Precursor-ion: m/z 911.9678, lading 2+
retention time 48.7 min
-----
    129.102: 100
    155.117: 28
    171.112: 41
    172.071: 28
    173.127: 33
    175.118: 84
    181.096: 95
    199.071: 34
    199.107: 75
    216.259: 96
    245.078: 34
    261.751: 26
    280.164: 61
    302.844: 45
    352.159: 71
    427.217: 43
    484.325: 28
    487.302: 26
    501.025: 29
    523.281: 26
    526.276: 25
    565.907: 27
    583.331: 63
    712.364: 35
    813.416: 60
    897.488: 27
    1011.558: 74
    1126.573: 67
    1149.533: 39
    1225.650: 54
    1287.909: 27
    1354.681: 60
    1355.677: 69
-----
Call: GNPTVEVDVVTETGLHR
Reliability: secure, 99%
Other possibilities: -
Modified residues: none
Molecular formula: C77H127N23O28
Backbone bonds with an ion: 9 of 16
Neutral mass: 1821.921 Da
Order not shown by the fragments: G1-N2, P3-V5, T13-H16
Marked peaks: y_1 175.118 | y_9 1011.558 | b_4-H2O 352.159 | y_12 isotope 1355.677 | y_10 1126.573 | y_5 583.331 | y_7 813.416 | y_12 1354.681 | y_11 1225.650 | int PTVE 427.217 | y_6 712.364 | b_2 172.071

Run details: Experimental condition: material: conidial surface peptides (trypsin shaving); medium: potato dextrose agar. Digestion enzyme: trypsin. The spectra were recorded on Q Exactive HF.